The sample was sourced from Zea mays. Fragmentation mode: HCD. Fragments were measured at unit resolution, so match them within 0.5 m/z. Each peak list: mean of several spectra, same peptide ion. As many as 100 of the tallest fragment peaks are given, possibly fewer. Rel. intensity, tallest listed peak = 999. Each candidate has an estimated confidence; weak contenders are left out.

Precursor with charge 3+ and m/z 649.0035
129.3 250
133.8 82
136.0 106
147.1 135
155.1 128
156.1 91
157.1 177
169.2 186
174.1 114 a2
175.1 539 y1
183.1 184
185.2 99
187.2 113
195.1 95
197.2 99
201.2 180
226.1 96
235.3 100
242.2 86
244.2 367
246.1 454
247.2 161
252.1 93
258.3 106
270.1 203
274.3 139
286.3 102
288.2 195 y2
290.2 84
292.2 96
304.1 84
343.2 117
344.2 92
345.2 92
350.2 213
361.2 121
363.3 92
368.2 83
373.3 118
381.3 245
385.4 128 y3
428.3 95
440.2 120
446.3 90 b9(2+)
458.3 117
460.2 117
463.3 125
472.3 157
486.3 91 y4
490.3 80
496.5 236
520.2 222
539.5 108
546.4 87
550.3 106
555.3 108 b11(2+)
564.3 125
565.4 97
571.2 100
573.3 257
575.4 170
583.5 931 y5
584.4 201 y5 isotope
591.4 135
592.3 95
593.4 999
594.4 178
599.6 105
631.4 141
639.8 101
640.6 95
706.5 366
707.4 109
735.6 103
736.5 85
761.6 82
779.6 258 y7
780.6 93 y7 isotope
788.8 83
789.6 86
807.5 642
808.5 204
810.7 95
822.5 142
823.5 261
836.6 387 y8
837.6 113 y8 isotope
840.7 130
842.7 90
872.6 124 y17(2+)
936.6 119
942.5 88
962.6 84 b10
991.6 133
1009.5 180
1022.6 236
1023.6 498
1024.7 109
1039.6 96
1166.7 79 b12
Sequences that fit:
1. NSPPHSGLTAM[Oxidation]GPVPTPIR (very high, 99%)
Chemical formula: C84H137N25O26S | Calculated monoisotopic mass: 1943.9887 Da | Residues whose order the peaks leave open: N1-S2, P3-T9, P13-V14